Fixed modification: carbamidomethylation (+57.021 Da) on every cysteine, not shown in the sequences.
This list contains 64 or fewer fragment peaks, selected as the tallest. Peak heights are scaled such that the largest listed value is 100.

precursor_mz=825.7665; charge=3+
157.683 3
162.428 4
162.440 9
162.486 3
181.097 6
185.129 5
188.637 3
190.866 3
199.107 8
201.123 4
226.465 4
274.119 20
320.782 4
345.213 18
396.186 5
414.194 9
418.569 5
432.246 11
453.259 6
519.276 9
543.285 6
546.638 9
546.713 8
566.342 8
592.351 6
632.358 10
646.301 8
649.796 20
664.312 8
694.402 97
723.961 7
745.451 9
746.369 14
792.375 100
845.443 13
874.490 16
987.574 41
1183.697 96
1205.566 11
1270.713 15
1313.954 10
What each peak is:
- int. PT-H2O, 181.097
- int. PT, 199.107
- int. IS, 201.123
- y3, 345.213
- y4, 432.246
- b4-H3PO4, 453.259
- y5, 519.276
- b5-H3PO4, 566.342
- y11^2+, 592.351
- y6, 632.358
- b5-H2O, 646.301
- b5, 664.312
- b6-H3PO4, 694.402
- y7, 745.451
- b6, 792.375
- y8, 874.490
- y9, 987.574
- y11, 1183.697
- b10, 1205.566
- y12, 1270.713
Best match: RLS[Phospho]NLQPTSQSPVLEIISSPTK
Chance of being right: 99%
Modifications: phosphorylation on S3
Calculated mass: 2474.2782 Da
Precursor mass error: -0.2 ppm
Intensity explained: 75%
Cleavages seen: 11 of 21
Precursor neutral mass: 2474.278 Da
Order taken from the database: R1-L5, P7-Q10, P12-V13, P20-K22

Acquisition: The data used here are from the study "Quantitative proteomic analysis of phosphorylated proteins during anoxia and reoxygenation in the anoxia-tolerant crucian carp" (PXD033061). Material from Carassius carassius was analysed. Digestion of the proteins employed trypsin. Recorded on Q Exactive.